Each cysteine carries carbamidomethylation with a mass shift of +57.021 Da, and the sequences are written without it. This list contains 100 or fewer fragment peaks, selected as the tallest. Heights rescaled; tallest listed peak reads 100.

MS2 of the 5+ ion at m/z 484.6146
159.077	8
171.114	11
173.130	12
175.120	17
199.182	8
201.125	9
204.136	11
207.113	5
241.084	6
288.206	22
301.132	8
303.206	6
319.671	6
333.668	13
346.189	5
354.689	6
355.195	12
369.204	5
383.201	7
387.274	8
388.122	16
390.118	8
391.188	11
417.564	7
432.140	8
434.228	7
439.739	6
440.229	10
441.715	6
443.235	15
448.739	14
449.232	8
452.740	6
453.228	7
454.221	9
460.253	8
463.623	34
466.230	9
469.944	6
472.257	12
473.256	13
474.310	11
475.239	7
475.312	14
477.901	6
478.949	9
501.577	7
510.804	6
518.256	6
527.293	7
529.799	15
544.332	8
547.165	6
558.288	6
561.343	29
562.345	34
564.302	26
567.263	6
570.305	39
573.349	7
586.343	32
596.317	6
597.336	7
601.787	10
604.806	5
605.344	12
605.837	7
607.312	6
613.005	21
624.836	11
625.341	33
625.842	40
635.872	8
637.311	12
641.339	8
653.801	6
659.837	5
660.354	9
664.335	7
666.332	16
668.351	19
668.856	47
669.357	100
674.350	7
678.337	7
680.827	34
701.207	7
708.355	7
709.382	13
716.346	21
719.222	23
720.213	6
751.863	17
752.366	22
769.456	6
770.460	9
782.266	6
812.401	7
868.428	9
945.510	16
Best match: SGGDDDGDVVAASASAHHEHIKDE 0.90
Molecular formula: C97H147N31O42
Calculated mass: 2418.0320 Da
Precursor error: +1.9 ppm
Share of listed intensity explained: 15%
Backbone bonds with an ion: 11 of 23
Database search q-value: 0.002
Protein: Universal stress protein PHOS32 (PHOS32, Q8VYN9)
Residues: 219-242
Organism: Arabidopsis thaliana
Measured neutral mass: 2418.037 Da
Annotated peaks: y12^2 at 680.83; b8 at 719.22; y6-H2O at 752.37; y13^2 at 716.35; y14^2 at 751.86; y11^2 at 637.31; y3 at 391.19; y10^2 at 601.79; y7^2 at 454.22; y5 at 641.34; b5 at 432.14; y14^3 at 501.58; b8-H2O at 701.21; b6 at 547.17; y13^3 at 477.90

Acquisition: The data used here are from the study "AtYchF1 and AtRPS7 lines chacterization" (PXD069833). Biological source: Arabidopsis thaliana. Sample details: material: whole seedlings; time: 11 days old. The protein sample was treated with trypsin for digestion. MS instrument: Orbitrap Fusion Lumos | fragmentation: HCD.